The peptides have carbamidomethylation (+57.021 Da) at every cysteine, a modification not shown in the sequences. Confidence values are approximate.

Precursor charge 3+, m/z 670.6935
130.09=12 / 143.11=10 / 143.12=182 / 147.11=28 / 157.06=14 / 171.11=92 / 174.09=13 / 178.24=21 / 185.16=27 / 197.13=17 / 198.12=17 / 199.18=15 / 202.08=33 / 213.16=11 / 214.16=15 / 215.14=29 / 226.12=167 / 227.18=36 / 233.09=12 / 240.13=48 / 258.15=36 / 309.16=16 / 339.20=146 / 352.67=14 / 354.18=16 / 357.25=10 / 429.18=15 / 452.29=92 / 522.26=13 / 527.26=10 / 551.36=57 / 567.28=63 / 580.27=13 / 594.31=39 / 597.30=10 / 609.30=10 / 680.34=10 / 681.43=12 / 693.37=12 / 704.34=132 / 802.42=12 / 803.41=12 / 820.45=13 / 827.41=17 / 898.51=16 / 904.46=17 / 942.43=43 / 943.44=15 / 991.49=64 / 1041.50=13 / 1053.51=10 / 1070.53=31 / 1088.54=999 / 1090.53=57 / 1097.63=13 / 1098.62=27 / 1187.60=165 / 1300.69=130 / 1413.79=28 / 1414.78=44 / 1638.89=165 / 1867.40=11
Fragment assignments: 1088.54: y10, 143.12: a2, 226.12: internal PQ, 1187.60: y11, 1638.89: y15, 339.20: internal PQI, 704.34: y6, 1300.69: y12, 452.29: internal PQII, 171.11: b2, 991.49: y9, 567.28: y5, 551.36: internal PQIIV, 240.13: b3-18, 594.31: y11^2+, 227.18: internal II, 258.15: b3, 202.08: internal SN, 1070.53: y10-18, 1413.79: y13, 147.11: y1, 185.16: internal IV-28, 904.46: y8, 197.13: internal VP, 198.12: internal PQ-28, 354.18: b4-18, 199.18: internal II-28, 352.67: y6^2+, 580.27: b6-17, 174.09: internal SN-28, 130.09: y1-17, 803.41: y7, 213.16: internal IV, 597.30: b6, 609.30: internal PSTVHS
Likeliest peptide: GISNPQIIVPSTVHSAFDK
Estimated confidence: confident
Molecular formula: C90H144N24O28
Theoretical neutral mass: 2009.0582 Da
Error: +0.2 ppm
Intensity explained: 86%
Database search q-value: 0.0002
Source protein: sphinganine-1-phosphate aldolase (LOC113500470, A0A7E5W8S1)
Protein positions: 211-229
Neutral mass: 2009.059 Da
Residues the ladder does not order: G1-I2, P5-Q6, S15-D18

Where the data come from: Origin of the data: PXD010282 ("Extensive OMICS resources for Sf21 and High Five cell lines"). Species in the dataset: Spodoptera frugiperda and Trichoplusia ni. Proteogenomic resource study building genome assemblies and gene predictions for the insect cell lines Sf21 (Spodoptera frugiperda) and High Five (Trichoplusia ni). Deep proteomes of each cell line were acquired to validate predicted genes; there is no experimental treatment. Experimental condition: strain: High Five; material: cells; extract: tryptic peptides, high pH reversed-phase prefractionated; method: MaxQuant Andromeda peak list, HCD FTMS. Digestion: trypsin. Charge deconvolution was applied to those fragments whose charge was readable.